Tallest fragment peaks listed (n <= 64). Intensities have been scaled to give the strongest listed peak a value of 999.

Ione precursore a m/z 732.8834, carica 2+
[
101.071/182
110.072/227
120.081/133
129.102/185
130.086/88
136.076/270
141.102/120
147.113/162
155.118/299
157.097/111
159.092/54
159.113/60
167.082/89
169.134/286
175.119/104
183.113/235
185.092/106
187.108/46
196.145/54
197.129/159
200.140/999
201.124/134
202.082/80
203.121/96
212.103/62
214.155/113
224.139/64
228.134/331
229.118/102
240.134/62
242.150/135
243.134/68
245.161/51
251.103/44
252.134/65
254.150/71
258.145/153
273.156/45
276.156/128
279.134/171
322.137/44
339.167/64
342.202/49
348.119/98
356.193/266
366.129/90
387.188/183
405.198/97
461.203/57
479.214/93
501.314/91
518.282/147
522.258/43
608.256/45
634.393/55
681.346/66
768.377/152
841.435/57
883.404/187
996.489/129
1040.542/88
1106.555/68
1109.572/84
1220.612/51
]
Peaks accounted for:
* 147.113 = y1 +K
* 276.156 = y2 +E
* 405.198 = y3 +E
* 518.282 = y4 +L
* 681.346 = y5 +Y
* 768.377 = y6 +S
* 883.404 = y7 +D
* 996.489 = y8 +I
* 1109.572 = y9 +L
* 228.134 = b2 +NI
* 356.193 = b3 +Q
* 129.102 = y1-H2O
* 130.086 = y1-NH3
* 258.145 = y2-H2O
* 387.188 = y3-H2O
* 1220.612 = y10-NH3
* 339.167 = b3-NH3
* 200.140 = a2
* 201.124 = ID-CO internal
* 214.155 = IQ-CO internal
* 229.118 = ID internal
* 242.150 = IQ internal
* 243.134 = LE internal
* 251.103 = SY internal
* 342.202 = LID internal
* 348.119 = DSY-H2O internal
* 366.129 = DSY internal
* 479.214 = IDSY internal
* 101.071 = imm(Q)
* 136.076 = imm(Y)
Top hit: NIQLIDSYLEEK, probability 99%
Mods: none
Elemental formula: C65H105N15O23
Theoretical neutral mass: 1463.7508 Da
Intensity explained: 59%
Bond coverage: 10 of 11
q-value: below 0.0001

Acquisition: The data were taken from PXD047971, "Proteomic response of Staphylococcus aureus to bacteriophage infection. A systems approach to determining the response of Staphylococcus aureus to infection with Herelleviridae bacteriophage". The sample was sourced from Staphylococcus aureus. Recorded for this sample: strain: SA191REV (sequence type 239); material: cells; medium: LB. Peptides were produced with trypsin as the protease. Acquisition instrument: Q Exactive HF.